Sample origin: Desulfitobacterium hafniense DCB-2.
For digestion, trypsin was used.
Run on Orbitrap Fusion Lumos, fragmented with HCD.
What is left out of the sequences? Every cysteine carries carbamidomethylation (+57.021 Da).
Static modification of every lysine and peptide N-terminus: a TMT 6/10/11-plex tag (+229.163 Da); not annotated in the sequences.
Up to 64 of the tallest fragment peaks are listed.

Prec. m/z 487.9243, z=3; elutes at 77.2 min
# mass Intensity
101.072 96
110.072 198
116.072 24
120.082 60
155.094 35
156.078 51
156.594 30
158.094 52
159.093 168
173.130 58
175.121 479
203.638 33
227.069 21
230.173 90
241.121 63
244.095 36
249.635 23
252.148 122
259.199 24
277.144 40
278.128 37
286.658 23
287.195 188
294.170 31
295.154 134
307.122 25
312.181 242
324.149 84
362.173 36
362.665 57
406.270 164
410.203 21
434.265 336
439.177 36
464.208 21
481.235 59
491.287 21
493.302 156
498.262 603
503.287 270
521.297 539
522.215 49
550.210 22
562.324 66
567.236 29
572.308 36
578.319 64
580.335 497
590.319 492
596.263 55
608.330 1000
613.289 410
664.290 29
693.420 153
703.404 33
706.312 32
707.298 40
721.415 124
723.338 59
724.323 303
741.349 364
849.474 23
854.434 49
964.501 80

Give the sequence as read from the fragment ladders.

The neutral mass of the precursor (m/z 487.9243, 3+) is 1460.751 Da.

y series read C-terminus first; origin at water plus a proton (19.018):
y1 175.121: +156.103 = R
y2 312.181: +137.060 = H
y3 498.262: +186.081 = W
y4 613.289: +115.027 = D
y5 741.349: +128.060 = Q
y6 854.434: +113.085 = L/I
From the last y ion to the whole peptide (MH+): 607.32 = a gap (residues unknown)

With a proton (1.007) as the starting point, the b ladder from the N-terminus reads:
b1 287.195: +286.188 = G with the terminal +229.16
b2 434.265: +147.070 = F
b3 521.297: +87.032 = S
b4 608.330: +87.033 = S
b5 721.415: +113.085 = L/I
b6 849.474: +128.059 = Q
b7 964.501: +115.027 = D
(MH+ - H2O) less the final b ion: 479.25 = a gap (residues unknown)

Result: GFSSLQDWHR, 1460.736 Da (calculated). The mass differences alone cannot distinguish L from I.

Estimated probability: 99%
Fragment annotation:
m/z 175.121: y1
m/z 312.181: y2
m/z 156.594: y2^2+
m/z 498.262: y3
m/z 249.635: y3^2+
m/z 613.289: y4
m/z 741.349: y5
m/z 854.434: y6
m/z 287.195: b1
m/z 434.265: b2
m/z 521.297: b3
m/z 608.330: b4
m/z 721.415: b5
m/z 849.474: b6
m/z 964.501: b7
m/z 158.094: y1-NH3
m/z 294.170: y2-H2O
m/z 295.154: y2-NH3
m/z 481.235: y3-NH3
m/z 241.121: y3-NH3^2+
m/z 596.263: y4-NH3
m/z 723.338: y5-H2O
m/z 724.323: y5-NH3
m/z 362.173: y5-H2O^2+
m/z 362.665: y5-NH3^2+
m/z 503.287: b3-H2O
m/z 590.319: b4-H2O
m/z 703.404: b5-H2O
m/z 259.199: a1
m/z 406.270: a2
m/z 493.302: a3
m/z 580.335: a4
m/z 693.420: a5
m/z 244.095: int. QD
m/z 324.149: int. WH
m/z 439.177: int. DWH
m/z 567.236: int. QDWH
m/z 101.072: imm(Q)
m/z 110.072: imm(H)
m/z 120.082: imm(F)
m/z 159.093: imm(W)
m/z 230.173: whole tag